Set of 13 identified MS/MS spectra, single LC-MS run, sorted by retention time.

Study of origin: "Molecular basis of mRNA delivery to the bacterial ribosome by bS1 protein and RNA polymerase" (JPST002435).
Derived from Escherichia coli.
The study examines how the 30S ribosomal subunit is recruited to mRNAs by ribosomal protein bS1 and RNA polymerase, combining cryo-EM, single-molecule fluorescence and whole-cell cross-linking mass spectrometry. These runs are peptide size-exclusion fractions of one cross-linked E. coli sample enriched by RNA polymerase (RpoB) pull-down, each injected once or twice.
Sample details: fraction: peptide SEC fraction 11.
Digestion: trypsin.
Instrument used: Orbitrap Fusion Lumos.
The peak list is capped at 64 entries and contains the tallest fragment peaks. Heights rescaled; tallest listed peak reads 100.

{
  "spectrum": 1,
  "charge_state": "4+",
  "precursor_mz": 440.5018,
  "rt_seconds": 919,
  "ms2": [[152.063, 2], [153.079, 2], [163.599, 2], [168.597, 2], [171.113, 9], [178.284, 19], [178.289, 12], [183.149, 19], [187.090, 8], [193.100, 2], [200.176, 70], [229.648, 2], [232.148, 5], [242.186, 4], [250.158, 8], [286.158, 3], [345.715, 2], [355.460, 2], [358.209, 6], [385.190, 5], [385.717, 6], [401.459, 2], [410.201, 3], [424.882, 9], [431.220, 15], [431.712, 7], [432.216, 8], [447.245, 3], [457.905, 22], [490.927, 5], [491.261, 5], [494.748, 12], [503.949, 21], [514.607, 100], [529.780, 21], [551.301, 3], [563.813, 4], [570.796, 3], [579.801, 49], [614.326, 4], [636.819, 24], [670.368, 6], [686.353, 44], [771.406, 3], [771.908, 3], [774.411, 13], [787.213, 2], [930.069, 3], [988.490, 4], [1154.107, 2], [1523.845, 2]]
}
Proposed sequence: GLMISTFHTLGLDIIK
Probability: 0.85
Also possible: anything else, probability 0.15
Modifications: none
Order not fixed by the main ion series: G1-L2, M3-T9, L10-G11, L12-K16
Fragment annotation: b2 +GL at 171.113 | b9 at 988.490 | b9++ at 494.748 | b11++ +LG at 579.801 | y2-H2O at 242.186 | b11-H2O++ at 570.796

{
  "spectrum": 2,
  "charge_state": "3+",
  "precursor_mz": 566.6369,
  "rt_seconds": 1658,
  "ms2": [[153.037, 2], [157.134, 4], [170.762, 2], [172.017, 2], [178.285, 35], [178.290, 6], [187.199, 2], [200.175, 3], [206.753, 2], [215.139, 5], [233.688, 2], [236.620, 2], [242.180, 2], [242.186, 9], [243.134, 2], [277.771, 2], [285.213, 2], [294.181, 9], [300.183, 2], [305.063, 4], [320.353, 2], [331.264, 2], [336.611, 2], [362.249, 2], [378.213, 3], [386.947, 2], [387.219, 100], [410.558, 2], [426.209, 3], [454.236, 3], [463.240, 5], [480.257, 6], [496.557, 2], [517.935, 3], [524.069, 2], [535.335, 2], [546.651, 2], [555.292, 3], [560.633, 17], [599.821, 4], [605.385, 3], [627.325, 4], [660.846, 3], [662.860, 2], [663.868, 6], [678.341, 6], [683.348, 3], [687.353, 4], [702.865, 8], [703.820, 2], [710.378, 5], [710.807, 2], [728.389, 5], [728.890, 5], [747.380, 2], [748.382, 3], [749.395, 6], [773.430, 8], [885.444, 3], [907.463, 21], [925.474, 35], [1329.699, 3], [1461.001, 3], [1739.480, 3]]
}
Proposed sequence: ELEKPGRDPRPEFK
Probability: 0.85
Also possible: anything else, probability 0.15
Modifications: none
Order not fixed by the main ion series: E1-L2, P5-D8, P9-E12, F13-K14
Fragment annotation: y2 +FK at 294.181 | y6 at 773.430 | y6++ at 387.219 | y10++ at 599.821 | y11++ +K at 663.868 | y12++ +E at 728.389 | b2 +EL at 243.134 | b8 at 925.474 | b8++ at 463.240 | b12++ at 702.865 | y6-H2O++ at 378.213 | b8-H2O at 907.463 | b8-H2O++ at 454.236 | a2 at 215.139 | parent-H2O+++ at 560.633 | internal PGRD at 426.209 | internal PRPE at 480.257 | internal PRPEF at 627.325 | y12++ isotope at 728.890

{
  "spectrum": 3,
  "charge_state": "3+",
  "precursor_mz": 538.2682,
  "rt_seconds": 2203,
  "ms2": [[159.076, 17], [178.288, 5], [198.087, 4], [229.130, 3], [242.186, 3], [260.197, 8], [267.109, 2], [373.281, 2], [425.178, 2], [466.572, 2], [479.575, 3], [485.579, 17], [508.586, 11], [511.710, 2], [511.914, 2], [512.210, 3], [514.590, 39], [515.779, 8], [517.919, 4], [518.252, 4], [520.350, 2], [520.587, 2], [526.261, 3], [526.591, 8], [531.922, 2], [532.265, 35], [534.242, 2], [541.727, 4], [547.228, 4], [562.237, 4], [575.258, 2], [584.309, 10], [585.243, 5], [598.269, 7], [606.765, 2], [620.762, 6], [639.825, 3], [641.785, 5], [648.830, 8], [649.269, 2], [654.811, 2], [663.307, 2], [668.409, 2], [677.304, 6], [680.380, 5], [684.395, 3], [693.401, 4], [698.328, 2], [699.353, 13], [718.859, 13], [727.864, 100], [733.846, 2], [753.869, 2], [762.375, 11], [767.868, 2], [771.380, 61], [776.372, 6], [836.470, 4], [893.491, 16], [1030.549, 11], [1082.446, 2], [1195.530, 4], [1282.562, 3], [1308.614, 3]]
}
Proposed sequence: ASGTEHHGGVC(+57.02)FLIK
Probability: 0.99
Modifications: carbamidomethylation on C11
Order not fixed by the main ion series: G9-V10
Fragment annotation: y2 +IK at 260.197 | y3 +L at 373.281 | y4 +F at 520.350 | y5 +C(+57.02) at 680.380 | y7 +GV at 836.470 | y8 +G at 893.491 | y9 +H at 1030.549 | y9++ at 515.779 | y10++ +H at 584.309 | y11++ +E at 648.830 | y12++ +T at 699.353 | y12+++ at 466.572 | y13++ +G at 727.864 | y13+++ at 485.579 | y14++ +S at 771.380 | y14+++ at 514.590 | b2 +AS at 159.076 | b11++ at 547.228 | b12++ +F at 620.762 | b13++ +L at 677.304 | b14++ +I at 733.846 | y2-H2O at 242.186 | y11-H2O++ at 639.825 | y13-H2O++ at 718.859 | y14-H2O++ at 762.375 | b3-H2O at 198.087 | parent-H2O+++ at 532.265 | internal EH at 267.109 | internal GTEH at 425.178

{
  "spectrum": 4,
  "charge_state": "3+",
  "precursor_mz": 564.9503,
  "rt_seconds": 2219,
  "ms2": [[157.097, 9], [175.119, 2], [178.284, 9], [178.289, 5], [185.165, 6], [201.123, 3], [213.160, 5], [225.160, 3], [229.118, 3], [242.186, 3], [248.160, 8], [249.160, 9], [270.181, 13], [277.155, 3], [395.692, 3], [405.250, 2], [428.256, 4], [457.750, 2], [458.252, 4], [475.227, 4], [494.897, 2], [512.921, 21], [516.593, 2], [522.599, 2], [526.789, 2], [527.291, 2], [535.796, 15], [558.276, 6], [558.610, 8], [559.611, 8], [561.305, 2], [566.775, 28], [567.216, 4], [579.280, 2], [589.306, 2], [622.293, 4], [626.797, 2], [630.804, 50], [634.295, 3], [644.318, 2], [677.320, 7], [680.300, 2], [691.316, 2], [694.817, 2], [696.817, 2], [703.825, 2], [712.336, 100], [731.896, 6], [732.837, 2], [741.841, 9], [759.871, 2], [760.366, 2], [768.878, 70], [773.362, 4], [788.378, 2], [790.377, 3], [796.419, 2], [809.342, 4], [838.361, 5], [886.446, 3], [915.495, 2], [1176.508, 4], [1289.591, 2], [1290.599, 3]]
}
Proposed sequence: GVIYQGREPNMAETK
Probability: 0.99
Modifications: none
Order not fixed by the main ion series: G1-V2, G6-E8, P9-N10, M11-E13, T14-K15
Fragment annotation: y2 +TK at 248.160 | y5 +MAE at 579.280 | y7 +PN at 790.377 | y7++ at 395.692 | y10++ +GRE at 566.775 | y11++ +Q at 630.804 | y12++ +Y at 712.336 | y12+++ at 475.227 | y13++ +I at 768.878 | y13+++ at 512.921 | b2 +GV at 157.097 | b3 +I at 270.181 | b5 +YQ at 561.305 | y11-NH3++ at 622.293 | y12-NH3++ at 703.825 | y13-H2O++ at 759.871 | y13-NH3++ at 760.366 | b8-NH3 at 886.446 | a3 at 242.186 | internal VI-CO at 185.165 | internal VI at 213.160 | internal IY-CO at 249.160 | internal IY at 277.155

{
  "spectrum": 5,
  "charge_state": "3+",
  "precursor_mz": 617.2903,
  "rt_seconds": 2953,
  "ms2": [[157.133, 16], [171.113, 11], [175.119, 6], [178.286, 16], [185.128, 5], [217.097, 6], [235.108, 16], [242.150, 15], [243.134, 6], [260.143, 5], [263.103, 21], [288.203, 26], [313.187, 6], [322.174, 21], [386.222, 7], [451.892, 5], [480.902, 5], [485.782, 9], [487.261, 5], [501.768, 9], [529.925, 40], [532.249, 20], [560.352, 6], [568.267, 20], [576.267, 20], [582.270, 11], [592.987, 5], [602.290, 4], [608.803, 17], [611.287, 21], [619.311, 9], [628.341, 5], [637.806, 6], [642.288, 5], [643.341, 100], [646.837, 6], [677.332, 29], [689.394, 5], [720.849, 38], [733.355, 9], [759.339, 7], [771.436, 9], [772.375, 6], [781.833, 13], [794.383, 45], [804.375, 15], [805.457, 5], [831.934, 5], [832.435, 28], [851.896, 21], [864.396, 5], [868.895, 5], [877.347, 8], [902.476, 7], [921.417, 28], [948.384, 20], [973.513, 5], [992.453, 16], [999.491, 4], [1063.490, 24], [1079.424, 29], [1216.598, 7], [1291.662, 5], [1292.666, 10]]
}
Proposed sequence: FDFSHNEAMKPEEIR
Probability: 0.99
Modifications: none
Order not fixed by the main ion series: N6-E7, P11-E13
Fragment annotation: y1 +R at 175.119 | y2 +I at 288.203 | y5 +PEE at 643.341 | y5++ at 322.174 | y6 +K at 771.436 | y6++ at 386.222 | y7 +M at 902.476 | y8 +A at 973.513 | y8++ at 487.261 | y10 +NE at 1216.598 | y10++ at 608.803 | y11++ +H at 677.332 | y12++ +S at 720.849 | y12+++ at 480.902 | y13++ +F at 794.383 | y13+++ at 529.925 | y14++ +D at 851.896 | y14+++ at 568.267 | b2 +FD at 263.103 | b7 at 877.347 | b8 +A at 948.384 | b9 +M at 1079.424 | b13++ at 781.833 | a2 at 235.108 | parent-H2O+++ at 611.287 | internal EI at 243.134 | internal MK at 260.143
Probable second peptide in the scan: ALGWKPQETFESGIRK/3 at m/z 616.33, with b2 at 185.128 | b3 at 242.150 | y5 at 560.352 | y6 at 689.394 | y11 at 1291.662

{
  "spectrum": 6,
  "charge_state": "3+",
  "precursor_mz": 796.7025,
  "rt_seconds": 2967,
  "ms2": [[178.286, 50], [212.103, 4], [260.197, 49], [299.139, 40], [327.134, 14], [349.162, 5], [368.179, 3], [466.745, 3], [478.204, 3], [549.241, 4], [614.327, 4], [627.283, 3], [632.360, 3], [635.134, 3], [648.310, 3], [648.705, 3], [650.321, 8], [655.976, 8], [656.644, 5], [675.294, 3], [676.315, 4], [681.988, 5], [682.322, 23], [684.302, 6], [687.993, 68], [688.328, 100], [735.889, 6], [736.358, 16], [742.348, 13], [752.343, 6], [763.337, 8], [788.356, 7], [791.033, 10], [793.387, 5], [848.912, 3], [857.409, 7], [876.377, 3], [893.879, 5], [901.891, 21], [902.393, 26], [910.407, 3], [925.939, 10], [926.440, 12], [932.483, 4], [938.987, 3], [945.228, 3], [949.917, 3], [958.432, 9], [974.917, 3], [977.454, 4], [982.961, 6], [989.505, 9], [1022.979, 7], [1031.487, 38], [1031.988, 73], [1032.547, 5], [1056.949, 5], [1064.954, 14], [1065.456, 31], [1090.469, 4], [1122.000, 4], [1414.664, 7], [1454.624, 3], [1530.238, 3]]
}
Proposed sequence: YYPNHEAVDFYGHYKEDIK
Probability: 0.99
Modifications: none
Order not fixed by the main ion series: E6-V8, F10-Y11, H13-Y14, K15-D17, I18-K19
Fragment annotation: y2 +IK at 260.197 | y5 +KED at 632.360 | y7 +HY at 932.483 | y7++ at 466.745 | y8 +G at 989.505 | y10++ +FY at 650.321 | y11 +D at 1414.664 | y14++ +EAV at 857.409 | y15++ +H at 925.939 | y16++ +N at 982.961 | y17++ +P at 1031.487 | y17+++ at 687.993 | y18+++ +Y at 742.348 | b2 +YY at 327.134 | b5 +PNH at 675.294 | b17++ at 1064.954 | y17-NH3++ at 1022.979 | a2 at 299.139 | parent-NH3+++ at 791.033 | internal PNH at 349.162 | internal PNHE at 478.204 | internal PNHEA at 549.241 | internal PNHEAV at 648.310 | y17+++ isotope at 688.328 | y15++ isotope at 926.440 | y17++ isotope at 1031.988 | b17++ isotope at 1065.456

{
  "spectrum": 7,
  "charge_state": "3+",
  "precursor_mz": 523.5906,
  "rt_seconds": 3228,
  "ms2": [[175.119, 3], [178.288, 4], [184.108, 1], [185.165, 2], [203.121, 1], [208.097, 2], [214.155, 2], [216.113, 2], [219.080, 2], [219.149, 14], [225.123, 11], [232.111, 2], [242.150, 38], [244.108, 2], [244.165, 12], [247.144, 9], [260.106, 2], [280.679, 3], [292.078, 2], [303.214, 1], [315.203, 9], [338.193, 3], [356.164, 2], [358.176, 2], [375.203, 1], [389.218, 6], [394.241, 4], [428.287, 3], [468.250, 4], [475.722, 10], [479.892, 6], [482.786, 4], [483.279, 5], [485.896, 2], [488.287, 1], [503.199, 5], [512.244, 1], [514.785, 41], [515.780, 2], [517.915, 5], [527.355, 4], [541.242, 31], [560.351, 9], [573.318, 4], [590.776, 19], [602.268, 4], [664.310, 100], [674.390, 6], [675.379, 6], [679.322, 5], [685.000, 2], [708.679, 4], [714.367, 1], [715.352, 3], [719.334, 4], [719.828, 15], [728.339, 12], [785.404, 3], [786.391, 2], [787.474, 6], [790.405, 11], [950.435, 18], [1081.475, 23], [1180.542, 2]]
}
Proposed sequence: IQFVMC(+57.02)DDGSLKR
Probability: 0.99
Modifications: carbamidomethylation on C6
Order not fixed by the main ion series: G9-L11
Fragment annotation: y1 +R at 175.119 | y2 +K at 303.214 | y5 +GSL at 560.351 | y5++ at 280.679 | y6 +D at 675.379 | y6++ at 338.193 | y7 +D at 790.405 | y8 +C(+57.02) at 950.435 | y8++ at 475.722 | y9 +M at 1081.475 | y9++ at 541.242 | y10 +V at 1180.542 | y10++ at 590.776 | y11++ +F at 664.310 | y12++ +Q at 728.339 | y12+++ at 485.896 | b2 +IQ at 242.150 | b3 +F at 389.218 | b4 +V at 488.287 | y12-H2O++ at 719.334 | y12-NH3++ at 719.828 | b2-NH3 at 225.123 | a2 at 214.155 | parent-NH3+++ at 517.915 | internal FV-CO at 219.149 | internal FV at 247.144 | internal MC(+57.02) at 292.078 | internal QFV at 375.203

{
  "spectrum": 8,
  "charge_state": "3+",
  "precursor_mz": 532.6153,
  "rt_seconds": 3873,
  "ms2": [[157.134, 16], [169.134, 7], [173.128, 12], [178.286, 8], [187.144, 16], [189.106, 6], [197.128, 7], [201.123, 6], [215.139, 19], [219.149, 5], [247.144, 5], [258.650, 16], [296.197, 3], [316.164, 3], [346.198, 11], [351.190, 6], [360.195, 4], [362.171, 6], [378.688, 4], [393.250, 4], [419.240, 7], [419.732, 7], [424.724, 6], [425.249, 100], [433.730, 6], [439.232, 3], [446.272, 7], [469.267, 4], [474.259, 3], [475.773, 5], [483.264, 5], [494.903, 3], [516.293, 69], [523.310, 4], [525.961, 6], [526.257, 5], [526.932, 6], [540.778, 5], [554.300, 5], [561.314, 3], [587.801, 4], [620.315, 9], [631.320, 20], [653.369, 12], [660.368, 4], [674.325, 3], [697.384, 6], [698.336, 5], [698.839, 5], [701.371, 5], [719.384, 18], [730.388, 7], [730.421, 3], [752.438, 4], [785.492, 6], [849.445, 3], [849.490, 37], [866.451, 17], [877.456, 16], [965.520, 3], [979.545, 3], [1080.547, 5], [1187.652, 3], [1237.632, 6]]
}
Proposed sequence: GTPHNIVFVDPPFR
Probability: 0.90
Modifications: none
Order not fixed by the main ion series: G1-I6, P12-R14
Fragment annotation: y3 +PFR at 419.240 | y4 +P at 516.293 | y4++ at 258.650 | y5 +D at 631.320 | y5++ at 316.164 | y6 +V at 730.388 | y7 +F at 877.456 | y7++ at 439.232 | b6 at 620.315 | b7 +V at 719.384 | b7++ at 360.195 | b8 +F at 866.451 | b8++ at 433.730 | b9 +V at 965.520 | b9++ at 483.264 | b10 +D at 1080.547 | b10++ at 540.778 | b7-H2O at 701.371 | b7-H2O++ at 351.190 | b8-H2O++ at 424.724 | b9-H2O++ at 474.259 | internal FVD at 362.171 | internal PHNIV at 561.314

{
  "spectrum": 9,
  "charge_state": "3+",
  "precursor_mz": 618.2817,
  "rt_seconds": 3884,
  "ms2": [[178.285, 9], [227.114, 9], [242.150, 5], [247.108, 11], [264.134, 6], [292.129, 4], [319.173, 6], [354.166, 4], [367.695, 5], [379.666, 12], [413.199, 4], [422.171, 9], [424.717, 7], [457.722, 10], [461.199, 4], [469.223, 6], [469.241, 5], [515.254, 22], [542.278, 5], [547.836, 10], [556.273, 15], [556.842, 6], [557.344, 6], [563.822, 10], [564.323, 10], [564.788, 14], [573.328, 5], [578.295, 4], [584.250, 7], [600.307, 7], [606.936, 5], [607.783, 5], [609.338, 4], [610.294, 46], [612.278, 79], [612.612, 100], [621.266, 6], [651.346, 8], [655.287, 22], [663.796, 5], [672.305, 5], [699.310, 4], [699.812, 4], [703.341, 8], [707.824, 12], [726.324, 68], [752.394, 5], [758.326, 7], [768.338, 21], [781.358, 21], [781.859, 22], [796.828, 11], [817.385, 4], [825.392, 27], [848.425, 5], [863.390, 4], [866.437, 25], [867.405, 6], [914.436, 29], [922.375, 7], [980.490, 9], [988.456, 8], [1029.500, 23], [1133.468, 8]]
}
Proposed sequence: QYFAEHYPNFSLEHA
Probability: 0.99
Modifications: none
Order not fixed by the main ion series: Q1-Y2, H6-Y7, L12-E13, H14-A15
Fragment annotation: y2 +HA at 227.114 | y4 +LE at 469.241 | y5 +S at 556.273 | y6 +F at 703.341 | y7 +N at 817.385 | y8 +P at 914.436 | y8++ at 457.722 | y10++ +HY at 607.783 | y11++ +E at 672.305 | y12++ +A at 707.824 | y13++ +F at 781.358 | b2 +QY at 292.129 | y11-NH3++ at 663.796 | y12-NH3++ at 699.310 | b3-NH3 at 422.171 | b5-H2O at 621.266 | b6-H2O at 758.326 | b6-H2O++ at 379.666 | b7-NH3 at 922.375 | b7-H2O++ at 461.199 | b9-NH3 at 1133.468 | a2 at 264.134 | parent-H2O+++ at 612.278 | parent-NH3+++ at 612.612 | y12-NH3++ isotope at 699.812 | y13++ isotope at 781.859

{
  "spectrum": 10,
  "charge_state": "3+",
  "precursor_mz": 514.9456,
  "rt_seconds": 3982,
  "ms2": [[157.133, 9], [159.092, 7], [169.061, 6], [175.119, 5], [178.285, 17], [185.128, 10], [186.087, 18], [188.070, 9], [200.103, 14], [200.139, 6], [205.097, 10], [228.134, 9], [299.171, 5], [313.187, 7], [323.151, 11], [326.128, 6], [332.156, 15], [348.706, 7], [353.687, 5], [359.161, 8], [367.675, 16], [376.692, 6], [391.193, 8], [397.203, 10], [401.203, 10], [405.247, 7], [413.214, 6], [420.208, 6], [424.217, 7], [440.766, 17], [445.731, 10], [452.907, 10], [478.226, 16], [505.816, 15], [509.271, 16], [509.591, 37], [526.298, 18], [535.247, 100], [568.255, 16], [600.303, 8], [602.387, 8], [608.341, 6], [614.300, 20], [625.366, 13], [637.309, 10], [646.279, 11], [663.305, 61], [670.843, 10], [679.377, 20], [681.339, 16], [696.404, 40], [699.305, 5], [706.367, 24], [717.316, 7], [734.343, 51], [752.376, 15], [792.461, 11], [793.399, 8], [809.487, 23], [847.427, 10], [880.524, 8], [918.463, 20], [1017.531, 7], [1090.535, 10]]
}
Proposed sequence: ANINIVAIAQGSSER
Probability: 0.99
Modifications: none
Order not fixed by the main ion series: A1-N2, S13-E14
Fragment annotation: y1 +R at 175.119 | y3 +SE at 391.193 | y4 +S at 478.226 | y5 +G at 535.247 | y6 +Q at 663.305 | y6++ at 332.156 | y7 +A at 734.343 | y7++ at 367.675 | y8 +I at 847.427 | y8++ at 424.217 | y9 +A at 918.463 | y10 +V at 1017.531 | y10++ at 509.271 | y13++ +INI at 679.377 | b2 +AN at 186.087 | b3 +I at 299.171 | b4 +N at 413.214 | b5 +I at 526.298 | b6 +V at 625.366 | b7 +A at 696.404 | b8 +I at 809.487 | b9 +A at 880.524 | y6-NH3 at 646.279 | y6-H2O++ at 323.151 | y7-NH3 at 717.316 | y7-NH3++ at 359.161 | b2-NH3 at 169.061 | b6-NH3 at 608.341 | b8-NH3 at 792.461 | internal AI-CO at 157.133 | internal AI at 185.128 | internal AQ at 200.103 | internal NI-CO at 200.139 | internal NI at 228.134 | internal IAQ at 313.187

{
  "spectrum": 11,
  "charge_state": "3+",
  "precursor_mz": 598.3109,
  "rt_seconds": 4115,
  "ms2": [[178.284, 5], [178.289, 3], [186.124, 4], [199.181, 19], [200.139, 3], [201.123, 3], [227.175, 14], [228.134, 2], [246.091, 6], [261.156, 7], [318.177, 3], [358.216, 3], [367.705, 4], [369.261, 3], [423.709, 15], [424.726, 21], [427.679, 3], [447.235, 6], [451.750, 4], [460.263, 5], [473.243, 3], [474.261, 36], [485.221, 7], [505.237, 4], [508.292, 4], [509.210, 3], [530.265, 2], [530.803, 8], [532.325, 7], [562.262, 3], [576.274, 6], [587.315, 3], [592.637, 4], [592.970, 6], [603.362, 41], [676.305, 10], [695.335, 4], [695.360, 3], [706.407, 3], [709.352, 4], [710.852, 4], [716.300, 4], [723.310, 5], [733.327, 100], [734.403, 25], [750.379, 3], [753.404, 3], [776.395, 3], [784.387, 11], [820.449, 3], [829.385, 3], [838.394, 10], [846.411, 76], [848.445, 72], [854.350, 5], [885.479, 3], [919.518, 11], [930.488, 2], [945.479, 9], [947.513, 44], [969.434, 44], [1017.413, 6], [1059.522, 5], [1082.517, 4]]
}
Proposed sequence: RVLYAMNVLGNDWNK
Probability: 0.99
Modifications: none
Order not fixed by the main ion series: R1-L3, N14-K15
Fragment annotation: y2 +NK at 261.156 | y3 +W at 447.235 | y4 +D at 562.262 | y5 +N at 676.305 | y6 +G at 733.327 | y7 +L at 846.411 | y7++ at 423.709 | y8 +V at 945.479 | y8++ at 473.243 | y9 +N at 1059.522 | y9++ at 530.265 | b3 +RVL at 369.261 | b4 +Y at 532.325 | b5 +A at 603.362 | b6 +M at 734.403 | b6++ at 367.705 | b7 +N at 848.445 | b7++ at 424.726 | b8 +V at 947.513 | b8++ at 474.261 | b9++ +L at 530.803 | y6-NH3 at 716.300 | y7-NH3 at 829.385 | b8-NH3 at 930.488 | a6 at 706.407 | a7 at 820.449 | a8 at 919.518 | parent-NH3+++ at 592.637 | internal MN at 246.091 | parent-NH3+++ isotope at 592.970
Probable second peptide in the scan: QVSFNSIYMM(+15.99)ADSGAR/3 at m/z 598.27, with b2 at 228.134 | y5 at 505.237 | b5 at 576.274 | y7 at 723.310 | b7 at 776.395 | y8 at 854.350 | y9 at 1017.413

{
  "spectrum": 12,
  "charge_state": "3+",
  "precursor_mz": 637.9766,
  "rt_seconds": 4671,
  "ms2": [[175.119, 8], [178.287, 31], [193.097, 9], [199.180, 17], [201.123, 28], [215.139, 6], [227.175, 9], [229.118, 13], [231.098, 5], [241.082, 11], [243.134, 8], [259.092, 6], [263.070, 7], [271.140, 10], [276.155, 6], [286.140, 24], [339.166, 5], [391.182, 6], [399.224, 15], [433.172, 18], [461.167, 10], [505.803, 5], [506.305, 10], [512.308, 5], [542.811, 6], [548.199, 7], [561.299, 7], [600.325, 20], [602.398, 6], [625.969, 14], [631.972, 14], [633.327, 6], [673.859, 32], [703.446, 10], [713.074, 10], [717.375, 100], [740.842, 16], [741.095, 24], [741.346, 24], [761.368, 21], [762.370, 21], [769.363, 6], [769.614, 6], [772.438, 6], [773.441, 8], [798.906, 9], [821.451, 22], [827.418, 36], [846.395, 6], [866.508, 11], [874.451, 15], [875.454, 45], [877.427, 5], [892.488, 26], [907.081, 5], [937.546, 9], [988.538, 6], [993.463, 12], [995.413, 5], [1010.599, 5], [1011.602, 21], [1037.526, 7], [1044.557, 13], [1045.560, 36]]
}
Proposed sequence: EEGYSFDFAYTSVLKR
Probability: 0.99
Modifications: none
Order not fixed by the main ion series: S12-K15
Fragment annotation: y1 +R at 175.119 | y5 at 602.398 | y6 +T at 703.446 | y7 +Y at 866.508 | y8 +A at 937.546 | y9++ +F at 542.811 | y10++ +D at 600.325 | y11++ +F at 673.859 | y12++ +S at 717.375 | y13++ +Y at 798.906 | y14++ +G at 827.418 | b2 +EE at 259.092 | b2-H2O at 241.082 | b4-H2O at 461.167 | b5-H2O at 548.199 | a2 at 231.098 | parent-H2O+++ at 631.972

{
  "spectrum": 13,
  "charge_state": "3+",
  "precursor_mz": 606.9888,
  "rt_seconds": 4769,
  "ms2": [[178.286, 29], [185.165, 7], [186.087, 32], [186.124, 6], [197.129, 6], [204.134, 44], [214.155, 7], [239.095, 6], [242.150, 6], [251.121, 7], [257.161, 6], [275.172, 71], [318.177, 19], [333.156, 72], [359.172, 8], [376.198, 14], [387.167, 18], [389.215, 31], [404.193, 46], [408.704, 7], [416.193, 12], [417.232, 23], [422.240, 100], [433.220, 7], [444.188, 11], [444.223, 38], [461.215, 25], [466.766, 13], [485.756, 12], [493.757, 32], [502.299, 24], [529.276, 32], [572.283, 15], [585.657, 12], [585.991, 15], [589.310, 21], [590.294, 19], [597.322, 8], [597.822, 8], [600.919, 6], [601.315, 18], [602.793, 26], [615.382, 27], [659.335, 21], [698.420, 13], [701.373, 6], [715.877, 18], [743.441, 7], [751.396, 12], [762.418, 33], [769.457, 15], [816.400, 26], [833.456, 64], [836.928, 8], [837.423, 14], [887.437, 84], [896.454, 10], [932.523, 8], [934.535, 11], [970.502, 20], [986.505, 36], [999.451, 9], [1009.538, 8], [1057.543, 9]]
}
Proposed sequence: NYRPVADAVAM(+15.99)LLAGNK
Probability: 0.99
Modifications: oxidation on M11
Order not fixed by the main ion series: N1-A6, G15-N16
Fragment annotation: y3 +GNK at 318.177 | y4 +A at 389.215 | y5 +L at 502.299 | y6 +L at 615.382 | y7 +M(+15.99) at 762.418 | y8 +A at 833.456 | y8++ at 417.232 | y9 +V at 932.523 | y9++ at 466.766 | b6 at 701.373 | b7 +D at 816.400 | b7++ at 408.704 | b8 +A at 887.437 | b8++ at 444.223 | b9 +V at 986.505 | b9++ at 493.757 | b10 +A at 1057.543 | b10++ at 529.276 | b11++ +M(+15.99) at 602.793 | b12++ +L at 659.335 | b13++ +L at 715.877 | b14++ +A at 751.396 | b16++ +GN at 836.928 | y7-CH4SO at 698.420 | y8-CH4SO at 769.457 | parent-CH4SO+++ at 585.657 | parent-NH3+++ at 601.315 | internal PV at 197.129 | internal AVA at 242.150 | parent-CH4SO+++ isotope at 585.991 | b16++ isotope at 837.423